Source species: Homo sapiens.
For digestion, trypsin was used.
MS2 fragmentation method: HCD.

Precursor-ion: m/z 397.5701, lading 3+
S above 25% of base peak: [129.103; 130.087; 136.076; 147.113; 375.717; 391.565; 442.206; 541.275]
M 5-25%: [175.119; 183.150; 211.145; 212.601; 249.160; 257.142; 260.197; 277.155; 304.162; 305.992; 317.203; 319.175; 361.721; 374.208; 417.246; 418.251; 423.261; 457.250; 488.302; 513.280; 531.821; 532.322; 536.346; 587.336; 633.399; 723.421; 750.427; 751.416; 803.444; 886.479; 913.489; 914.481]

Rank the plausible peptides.
QSSRVPLYIK, probability 0.99

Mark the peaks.
y_1-H2O 129.103
y_1-NH3 130.087
immonium Y 136.076
y_1 147.113
PL-CO internal 183.150
PL internal 211.145
LY-CO internal 249.160
y_2 260.197
LY internal 277.155
y_5^2+ 317.203
b_6-H2O^2+ 319.175
PLY internal 374.208
b_7-H2O^2+ 375.717
precursor-H2O^3+ 391.565
y_3 423.261
b_4-NH3 442.206
b_8-H2O^2+ 457.250
y_8^2+ 488.302
y_9^2+ 531.821
y_9^2+ iso1 532.322
y_4 536.346
b_5-NH3 541.275
y_5 633.399
b_7-H2O 750.427
b_7-NH3 751.416
b_8-H2O 913.489
b_8-NH3 914.481

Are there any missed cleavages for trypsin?
It contains 1, located after R4.

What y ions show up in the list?
y1, y2, y3, y4, y5, y8 and y9.

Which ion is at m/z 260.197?
m/z 260.197, ion y_2, the last 2 residues (IK), charge 1+.

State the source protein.
Cadherin-6 (CDH6, P55285), residues 468 to 477.